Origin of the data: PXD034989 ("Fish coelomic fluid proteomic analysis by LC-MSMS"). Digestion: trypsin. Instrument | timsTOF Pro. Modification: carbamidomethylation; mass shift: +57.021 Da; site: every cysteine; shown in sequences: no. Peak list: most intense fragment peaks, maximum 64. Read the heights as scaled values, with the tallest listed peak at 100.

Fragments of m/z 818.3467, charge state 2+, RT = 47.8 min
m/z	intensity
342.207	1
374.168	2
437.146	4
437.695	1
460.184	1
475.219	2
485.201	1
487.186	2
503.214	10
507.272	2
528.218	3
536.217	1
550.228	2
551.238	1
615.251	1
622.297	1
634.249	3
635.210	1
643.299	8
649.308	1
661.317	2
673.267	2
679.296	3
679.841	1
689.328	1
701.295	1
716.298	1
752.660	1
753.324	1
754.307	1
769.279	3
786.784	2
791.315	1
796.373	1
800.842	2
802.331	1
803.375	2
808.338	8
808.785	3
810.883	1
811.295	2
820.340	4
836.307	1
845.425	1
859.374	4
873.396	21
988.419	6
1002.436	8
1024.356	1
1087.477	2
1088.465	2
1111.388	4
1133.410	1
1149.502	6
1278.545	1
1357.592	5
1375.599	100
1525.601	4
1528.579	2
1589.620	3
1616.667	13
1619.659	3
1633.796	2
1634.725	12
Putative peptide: MEPEFEPDEEEVR - 99%
Mods: none
Formula: C69H102N16O28S
Calculated mass: 1634.6770 Da
Precursor error: +1.1 ppm
Bonds covered: 6 of 12
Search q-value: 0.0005
Observed mass: 1634.679 Da
Order not shown by the fragments: M1-E2, P7-D8, E9-R13
Peak annotations: {"y5": 661.32, "y7": 873.40, "y8": 1002.44, "y9": 1149.50, "y10": 1278.55, "y11": 1375.60, "b4": 487.19, "b5": 634.25, "y5-H2O": 643.30, "y11-H2O": 1357.59, "y11-H2O++": 679.30, "int PEF": 374.17, "int EPEF": 503.21}